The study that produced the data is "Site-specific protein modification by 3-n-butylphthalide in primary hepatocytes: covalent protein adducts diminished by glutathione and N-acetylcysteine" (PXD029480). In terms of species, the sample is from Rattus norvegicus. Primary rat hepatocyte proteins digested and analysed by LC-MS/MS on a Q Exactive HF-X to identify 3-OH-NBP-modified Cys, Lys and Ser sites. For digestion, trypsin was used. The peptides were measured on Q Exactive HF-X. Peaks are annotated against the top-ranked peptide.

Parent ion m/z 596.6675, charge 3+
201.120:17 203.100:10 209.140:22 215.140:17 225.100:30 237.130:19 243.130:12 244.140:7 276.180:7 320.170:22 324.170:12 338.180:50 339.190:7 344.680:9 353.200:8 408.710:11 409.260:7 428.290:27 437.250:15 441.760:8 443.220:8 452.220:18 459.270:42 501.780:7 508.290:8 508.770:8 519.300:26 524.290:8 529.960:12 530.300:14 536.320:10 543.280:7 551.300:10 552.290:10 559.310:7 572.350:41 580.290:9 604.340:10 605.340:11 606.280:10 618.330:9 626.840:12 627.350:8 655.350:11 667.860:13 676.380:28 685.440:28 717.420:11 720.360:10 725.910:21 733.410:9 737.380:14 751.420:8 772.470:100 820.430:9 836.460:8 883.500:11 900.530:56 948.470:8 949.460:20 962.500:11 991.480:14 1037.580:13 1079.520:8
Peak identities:
y4	459.270
y5 +L	572.350
y6 +L	685.440
y7 +S	772.470
y8 +Q	900.530
y9 +H	1037.580
y9²⁺	519.300
y11²⁺ +SQ	626.840
y12²⁺ +V	676.380
y13²⁺ +V	725.910
y14³⁺ +H	529.960
b2 +LS	201.120
b3 +H	338.180
b4 +V	437.250
b5 +V	536.320
b7 +SQ	751.420
b9²⁺ +HQ	508.770
b10²⁺ +S	552.290
y8-NH3	883.500
y8-H2O²⁺	441.760
y11-NH3²⁺	618.330
y12-NH3²⁺	667.860
b3-H2O	320.170
b6-H2O	605.340
b7-H2O	733.410
b10-H2O²⁺	543.280
a4	409.260
SH internal	225.100
SHV internal	324.170
Ranking:
* LSHVVSQHQSLLGNIR 99%
Modifications: none
Precursor mass error: +0.3 ppm
Bonds covered: 10 of 15
Residues the ladder does not order: L1-S2, S6-Q7, G13-R16